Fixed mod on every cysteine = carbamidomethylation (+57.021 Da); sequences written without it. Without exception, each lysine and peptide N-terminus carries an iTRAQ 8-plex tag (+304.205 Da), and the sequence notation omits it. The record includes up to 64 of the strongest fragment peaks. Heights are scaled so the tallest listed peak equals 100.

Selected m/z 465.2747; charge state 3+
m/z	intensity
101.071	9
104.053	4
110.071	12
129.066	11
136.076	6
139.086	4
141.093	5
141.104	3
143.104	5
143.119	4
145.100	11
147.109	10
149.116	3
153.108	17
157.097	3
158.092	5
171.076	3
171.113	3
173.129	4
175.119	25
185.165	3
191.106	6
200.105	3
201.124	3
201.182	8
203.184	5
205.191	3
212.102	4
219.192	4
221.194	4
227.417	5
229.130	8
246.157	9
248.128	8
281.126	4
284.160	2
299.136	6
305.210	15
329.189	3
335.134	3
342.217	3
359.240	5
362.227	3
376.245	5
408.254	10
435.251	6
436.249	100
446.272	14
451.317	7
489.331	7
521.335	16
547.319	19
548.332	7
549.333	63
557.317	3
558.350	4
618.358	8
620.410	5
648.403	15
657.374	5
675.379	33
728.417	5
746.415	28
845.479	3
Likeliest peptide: MLVAGATSIAR
Estimated probability: 0.99
Explained intensity: 70% | Bond coverage: 10 of 10 | Peptide ends: one end was not made by the enzyme
Ions assigned: {"internal-AG-CO": 101.071, "imm. M": 104.053, "internal-AG": 129.066, "internal-VA-CO": 143.119, "y1-NH3": 158.092, "internal-VA": 171.113, "internal-SI-CO": 173.129, "y1": 175.119, "internal-AGA": 200.105, "internal-SI": 201.124, "y2-NH3": 229.130, "y2": 246.157, "intact tag": 305.210, "y7-H2O(2+)": 329.189, "y3-NH3": 342.217, "y3": 359.240, "a1": 408.254, "b1": 436.249, "y4": 446.272, "a2": 521.335, "y5": 547.319, "b2": 549.333, "y6": 618.358, "a3": 620.410, "b3": 648.403, "y7-H2O": 657.374, "y7": 675.379, "y8-H2O": 728.417, "y8": 746.415, "y9": 845.479}

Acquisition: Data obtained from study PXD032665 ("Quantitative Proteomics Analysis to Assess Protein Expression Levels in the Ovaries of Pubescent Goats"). The sample was obtained from Capra hircus. Digestion of the proteins employed trypsin. The instrument in this experiment was Q Exactive HF.